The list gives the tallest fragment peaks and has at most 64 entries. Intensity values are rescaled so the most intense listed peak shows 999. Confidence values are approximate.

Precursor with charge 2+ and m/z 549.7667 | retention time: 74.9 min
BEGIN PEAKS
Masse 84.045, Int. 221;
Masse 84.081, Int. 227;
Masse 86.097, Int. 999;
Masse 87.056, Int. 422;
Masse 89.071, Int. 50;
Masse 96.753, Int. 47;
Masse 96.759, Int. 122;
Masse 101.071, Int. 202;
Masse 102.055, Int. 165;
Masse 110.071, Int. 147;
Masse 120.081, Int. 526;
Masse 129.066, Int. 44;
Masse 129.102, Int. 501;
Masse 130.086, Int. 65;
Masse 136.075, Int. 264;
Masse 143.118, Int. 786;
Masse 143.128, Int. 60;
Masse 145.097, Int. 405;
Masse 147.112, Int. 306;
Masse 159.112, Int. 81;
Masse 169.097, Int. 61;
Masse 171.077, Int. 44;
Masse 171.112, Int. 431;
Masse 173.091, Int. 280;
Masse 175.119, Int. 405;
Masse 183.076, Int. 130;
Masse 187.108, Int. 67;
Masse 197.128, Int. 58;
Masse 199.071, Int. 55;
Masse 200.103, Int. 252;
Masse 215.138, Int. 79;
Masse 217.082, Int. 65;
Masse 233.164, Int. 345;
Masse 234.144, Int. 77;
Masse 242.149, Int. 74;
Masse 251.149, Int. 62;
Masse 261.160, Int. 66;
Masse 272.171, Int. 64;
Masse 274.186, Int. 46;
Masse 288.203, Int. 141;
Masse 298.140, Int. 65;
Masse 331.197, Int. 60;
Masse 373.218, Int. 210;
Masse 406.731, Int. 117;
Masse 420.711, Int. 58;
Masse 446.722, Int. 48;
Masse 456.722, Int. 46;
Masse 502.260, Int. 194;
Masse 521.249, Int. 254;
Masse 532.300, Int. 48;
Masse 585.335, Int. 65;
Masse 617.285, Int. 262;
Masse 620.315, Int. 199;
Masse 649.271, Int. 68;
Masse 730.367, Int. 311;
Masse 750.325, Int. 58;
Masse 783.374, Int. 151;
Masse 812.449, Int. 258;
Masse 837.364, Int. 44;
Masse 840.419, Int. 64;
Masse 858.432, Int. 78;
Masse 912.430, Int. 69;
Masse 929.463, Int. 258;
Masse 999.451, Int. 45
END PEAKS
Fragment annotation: 175.119 y1, 136.075 imm(Y), 521.249 y4, 84.045 imm(E-H2O), 620.315 y5, 102.055 imm(E), 783.374 y6, 159.112 a2, 912.430 y7, 187.108 b2, 298.140 b3-H2O, 169.097 b2-H2O, 274.186 y2, 456.722 y7²⁺, 999.451 y8
Candidate peptides:
  VSEYVSC(cam)VR | high
Mods: carbamidomethylation on C7
Elemental formula: C46H75N13O16S
Calculated monoisotopic mass: 1097.5175 Da
Explained intensity: 19%
Bonds covered: 7 of 8
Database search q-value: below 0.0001
Protein: Ceramide transfer protein (TRIADDRAFT_22163, B3RS51)
Protein positions: 364-372
Residues whose order the peaks leave open: S6-C7
Looks chimeric with: AVAQLDEPTR, 2+, precursor 550.29. Ions: 171.112 b2, 242.149 b3, 373.218 y3, 502.260 y4, 617.285 y5, 730.367 y6, 858.432 y7, 929.463 y8

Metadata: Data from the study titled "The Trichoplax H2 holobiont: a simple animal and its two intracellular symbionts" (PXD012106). This sample is of Trichoplax sp. H2 origin. Experimental condition: material: whole animals. Enzyme: trypsin. Acquisition details: instrument Q Exactive, fragmentation HCD.